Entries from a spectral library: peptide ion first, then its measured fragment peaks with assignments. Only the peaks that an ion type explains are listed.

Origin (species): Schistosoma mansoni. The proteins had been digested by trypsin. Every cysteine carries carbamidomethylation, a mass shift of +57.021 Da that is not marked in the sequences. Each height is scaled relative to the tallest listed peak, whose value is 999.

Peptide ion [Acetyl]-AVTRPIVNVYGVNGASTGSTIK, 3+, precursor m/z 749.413
	157.097=19 internal-GV
	213.123=33 b2
	215.139=15 internal-TI
	221.092=43 internal-YG
	243.109=18 internal-NGA
	260.197=18 y2
	320.161=22 internal-VYG
	361.245=23 y3
	424.257=18 internal-PIVN
	448.277=35 y4
	470.273=84 b4
	496.798=17 b9(2+)
	505.298=97 y5
	606.346=103 y6
	652.416=39 a6
	680.403=150 b6
	693.378=263 y7
	751.482=47 a7
	764.416=87 y8
	779.478=264 b7
	821.437=297 y9
	865.524=38 a8
	893.521=999 b8
	917.473=13 y10-H2O
	918.453=100 y10-NH3
	935.479=448 y10
	964.594=421 a9
	992.588=602 b9
	1017.528=12 y11-NH3
	1034.545=39 y11
	1074.542=97 y12-NH3
	1091.569=300 y12
	1127.659=78 a10
	1155.653=167 b10
	1212.672=523 b11
	1237.602=49 y13-NH3
	1254.635=111 y13
	1283.741=87 a12
	1311.740=55 b12
Probability: 0.99

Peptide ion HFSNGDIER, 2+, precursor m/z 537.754
	86.097=331 immonium L/I
	110.072=999 immonium H
	120.081=107 immonium F
	158.092=55 y1-NH3
	175.119=328 y1
	257.139=408 a2
	285.135=314 b2
	417.245=74 y3
	790.366=690 y7
	937.437=483 y8
Probability: 0.90